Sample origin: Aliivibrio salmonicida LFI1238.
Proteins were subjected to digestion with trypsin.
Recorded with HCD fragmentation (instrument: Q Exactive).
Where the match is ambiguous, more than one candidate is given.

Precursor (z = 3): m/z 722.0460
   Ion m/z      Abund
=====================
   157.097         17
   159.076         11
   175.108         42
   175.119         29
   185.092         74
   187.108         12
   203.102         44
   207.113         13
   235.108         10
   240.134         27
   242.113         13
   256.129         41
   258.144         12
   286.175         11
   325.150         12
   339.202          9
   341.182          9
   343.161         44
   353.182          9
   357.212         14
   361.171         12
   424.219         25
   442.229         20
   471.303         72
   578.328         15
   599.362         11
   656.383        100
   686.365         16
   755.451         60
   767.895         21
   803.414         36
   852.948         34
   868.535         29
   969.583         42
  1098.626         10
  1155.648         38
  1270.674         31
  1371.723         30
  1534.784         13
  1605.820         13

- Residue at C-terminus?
  R (arginine).

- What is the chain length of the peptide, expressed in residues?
  It has 21 residues.

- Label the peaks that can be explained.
  175.119 y1; 471.303 y4; 599.362 y5; 656.383 y6; 755.451 y7; 868.535 y8; 969.583 y9; 1098.626 y10; 1155.648 y11; 578.328 y11++; 1270.674 y12; 1371.723 y13; 686.365 y13++; 1534.784 y14; 767.895 y14++; 1605.820 y15; 803.414 y15++; 852.948 y16++; 203.102 b2; 361.171 b4; 185.092 b2-H2O; 256.129 b3-H2O; 343.161 b4-H2O; 442.229 b5-H2O; 175.108 a2; 157.097 internal VG; 159.076 internal AS; 187.108 internal SV; 207.113 internal AY-CO; 235.108 internal AY; 240.134 internal ASV-H2O; 258.144 internal ASV; 286.175 internal SVV; 357.212 internal ASVV

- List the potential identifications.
  TTASVVAYTDGETLVGQPAKR
ID confidence: 0.99

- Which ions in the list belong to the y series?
  y1, y4, y5, y6, y7, y8, y9, y10, y11, y12, y13, y14, y15 and y16.

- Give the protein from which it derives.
  Chaperone protein DnaK (dnaK, B6EKA1), residues 35 to 55.

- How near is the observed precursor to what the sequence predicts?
  With a calculated m/z of 722.0463, the error comes to -0.5 ppm.